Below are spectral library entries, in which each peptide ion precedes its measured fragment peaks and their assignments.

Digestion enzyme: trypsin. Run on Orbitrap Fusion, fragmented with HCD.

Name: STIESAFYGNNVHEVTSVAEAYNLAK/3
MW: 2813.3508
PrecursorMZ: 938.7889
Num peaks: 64
161.0916 177 a2
171.0759 139 b2-H2O
173.4604 761
173.4697 122
187.1436 164 int(TI-CO)
189.0865 333 b2
200.1389 120 y2-H2O
215.1386 231 int(TI)
218.1494 166 y2
228.1335 113 int(NL)
243.1335 488 int(IE)
284.1599 999 b3-H2O
302.1710 147 b3
330.1662 143 int(IES)
331.2338 122 y3
357.1762 131
413.2027 159 b4-H2O
424.2189 136
431.2134 196 b4
445.2762 199 y4
482.2255 113
500.2350 125 b5-H2O
553.2600 205
571.2729 155 b6-H2O
589.2848 128 b6
608.3364 156 y5
679.3773 158 y6
718.3361 121 b7-H2O
750.3519 113
808.4169 198 y7
841.4140 277
879.4545 461 y8
930.4783 128
931.4858 160
940.4644 121
950.4576 135
958.4774 292 y18++
960.4827 226
960.9853 360
978.5186 116 y9
1033.4902 136
1040.0082 563 y19++
1042.0148 362
1065.5521 155 y10
1105.5345 152
1113.5435 420 y20++
1149.0607 281 y21++
1166.6006 309 y11
1170.6156 154
1184.0670 144 y22-NH3++
1185.5673 121
1192.5762 439 y22++
1235.6549 119
1241.7163 112
1250.1006 135
1257.0970 329 y23++
1265.6702 261 y12
1286.6147 152
1289.6180 121
1301.6007 117
1316.6405 119
1394.7062 185 y13
1531.7657 290 y14
1536.7854 136
Certainty: 99%

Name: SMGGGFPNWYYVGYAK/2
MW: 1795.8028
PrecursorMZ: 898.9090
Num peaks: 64
147.1123 227 y1
159.0910 129 immonium W
169.1331 150
171.1122 98
173.1278 173
173.4615 999
175.1185 209
185.1279 87
191.0842 185 a2
197.1282 159
200.1023 84
201.1227 159 y2-NH3
212.1023 201
213.1599 101
215.1381 181
218.1497 174 y2
219.0799 134 b2
229.1172 87
242.1497 95
243.1334 175
245.1286 113
247.1093 95
262.1187 84 int(GGF)
274.1197 104
282.1804 273
291.1443 167
293.1312 147
314.1700 96
321.1267 96
347.1385 157
355.1060 116
372.1332 162 b5-H2O
382.2076 120
398.1812 133 int(PNW)
401.2212 83
406.1697 92
438.2346 368 y4
446.2044 93
461.2128 123
509.2181 143
519.1990 104 b6-H2O
533.2432 84
537.3028 245 y5
540.2711 93
611.3029 114
700.3650 248 y6
724.3055 94 int(PNWYY)
823.3729 128 int(PNWYYV)
863.4268 233 y7
935.4506 92
1043.4620 83
1049.5061 163 y8
1113.5872 640
1128.5455 89
1143.6155 86
1156.6534 112
1176.6129 113
1211.6139 85
1212.6086 93
1226.6699 134
1260.6000 585 y10
1263.6150 176
1264.6123 237
1386.6947 127
Certainty: 99%